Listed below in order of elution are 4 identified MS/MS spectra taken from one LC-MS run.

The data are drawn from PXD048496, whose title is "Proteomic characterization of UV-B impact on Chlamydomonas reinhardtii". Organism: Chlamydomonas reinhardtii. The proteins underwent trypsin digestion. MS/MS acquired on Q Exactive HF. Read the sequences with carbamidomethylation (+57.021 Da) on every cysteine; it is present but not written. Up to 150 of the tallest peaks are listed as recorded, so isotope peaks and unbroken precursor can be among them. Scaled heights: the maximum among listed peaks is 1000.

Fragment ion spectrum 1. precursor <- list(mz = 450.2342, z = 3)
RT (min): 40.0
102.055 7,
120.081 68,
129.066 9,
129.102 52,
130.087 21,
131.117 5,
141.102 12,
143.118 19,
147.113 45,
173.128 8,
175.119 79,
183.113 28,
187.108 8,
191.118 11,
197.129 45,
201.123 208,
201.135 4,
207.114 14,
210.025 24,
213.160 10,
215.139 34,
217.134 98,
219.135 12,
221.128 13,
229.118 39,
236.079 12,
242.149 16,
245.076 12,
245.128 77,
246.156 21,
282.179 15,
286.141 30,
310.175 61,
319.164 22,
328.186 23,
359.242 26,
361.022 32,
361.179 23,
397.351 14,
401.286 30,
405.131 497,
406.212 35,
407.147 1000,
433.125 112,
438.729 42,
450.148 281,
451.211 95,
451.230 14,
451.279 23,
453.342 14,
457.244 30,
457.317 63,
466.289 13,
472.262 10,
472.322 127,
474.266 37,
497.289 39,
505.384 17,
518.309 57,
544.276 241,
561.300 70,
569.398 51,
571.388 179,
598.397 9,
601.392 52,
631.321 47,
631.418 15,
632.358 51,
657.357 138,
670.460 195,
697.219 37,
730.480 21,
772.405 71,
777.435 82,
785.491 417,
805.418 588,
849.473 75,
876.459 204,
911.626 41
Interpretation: DIPFAPFNKGDK
ID confidence: confident
Calculated monoisotopic mass: 1347.6823 Da
Precursor mass error: -1.1 ppm
Bonds covered: 6 of 11
Marked peaks: 805.418 y7 | 544.276 b5 | 201.123 a2 | 876.459 y8 | 561.300 y5 | 120.081 immonium F | 129.102 y1-H2O | 147.113 y1 | 438.729 y8^2 | 229.118 b2 | 319.164 y3 | 130.087 y1-NH3

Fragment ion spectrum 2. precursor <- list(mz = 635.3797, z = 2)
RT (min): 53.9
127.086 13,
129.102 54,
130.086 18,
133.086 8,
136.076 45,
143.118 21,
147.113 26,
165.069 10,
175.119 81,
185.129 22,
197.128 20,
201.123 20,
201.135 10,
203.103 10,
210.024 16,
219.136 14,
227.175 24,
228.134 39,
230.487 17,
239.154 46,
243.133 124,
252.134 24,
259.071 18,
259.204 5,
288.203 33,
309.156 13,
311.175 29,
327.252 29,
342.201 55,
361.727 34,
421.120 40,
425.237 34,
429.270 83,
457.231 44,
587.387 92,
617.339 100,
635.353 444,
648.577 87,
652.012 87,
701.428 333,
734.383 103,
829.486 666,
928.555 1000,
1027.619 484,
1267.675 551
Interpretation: ELVVQNLSVLR
ID confidence: confident
Calculated monoisotopic mass: 1268.7452 Da
Precursor mass error: -0.3 ppm
Bonds covered: 7 of 10
Marked peaks: 928.555 y8 | 829.486 y7 | 1027.619 y9 | 701.428 y6 | 243.133 b2 | 587.387 y5 | 175.119 y1 | 342.201 b3 | 228.134 internal-VQ | 288.203 y2 | 201.123 internal-LS

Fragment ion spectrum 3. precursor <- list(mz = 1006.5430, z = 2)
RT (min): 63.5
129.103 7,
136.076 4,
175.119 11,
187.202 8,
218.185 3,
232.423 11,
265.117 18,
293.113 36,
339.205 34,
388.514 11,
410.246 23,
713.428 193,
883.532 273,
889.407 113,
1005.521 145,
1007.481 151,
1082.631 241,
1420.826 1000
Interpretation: YETPTPIQAQGLPIALSGR
ID confidence: probable
Calculated monoisotopic mass: 2011.0738 Da
Precursor mass error: -1.2 ppm
Bonds covered: 6 of 18
Marked peaks: 1420.826 y14 | 883.532 y9 | 1082.631 y11 | 713.428 y7 | 293.113 b2 | 339.205 internal-PIQ | 265.117 a2 | 175.119 y1 | 136.076 immonium Y

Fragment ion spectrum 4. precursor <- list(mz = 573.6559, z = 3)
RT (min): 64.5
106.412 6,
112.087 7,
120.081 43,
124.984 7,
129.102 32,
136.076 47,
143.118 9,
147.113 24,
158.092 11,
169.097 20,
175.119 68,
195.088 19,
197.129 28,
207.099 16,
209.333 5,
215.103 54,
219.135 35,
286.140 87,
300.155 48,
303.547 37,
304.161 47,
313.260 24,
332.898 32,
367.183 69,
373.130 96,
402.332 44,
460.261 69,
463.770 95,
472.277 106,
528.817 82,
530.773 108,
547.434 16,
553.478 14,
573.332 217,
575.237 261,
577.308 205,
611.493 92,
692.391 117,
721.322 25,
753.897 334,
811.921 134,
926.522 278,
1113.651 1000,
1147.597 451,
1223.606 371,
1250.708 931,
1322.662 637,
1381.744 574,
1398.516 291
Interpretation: (pyro)-QIIMHGLPIRPAFSR
ID confidence: confident
Calculated monoisotopic mass: 1717.9450 Da
Precursor mass error: +0.5 ppm
Bonds covered: 7 of 14
Marked peaks: 1113.651 y10 | 1250.708 y11 | 1381.744 y12 | 926.522 y8-NH3 | 577.308 y5 | 472.277 y8^2 | 528.817 y9^2 | 175.119 y1 | 120.081 immonium F | 197.129 a2 | 169.097 internal-PA | 195.088 internal-HG | 158.092 y1-NH3 | 112.087 immonium R-NH3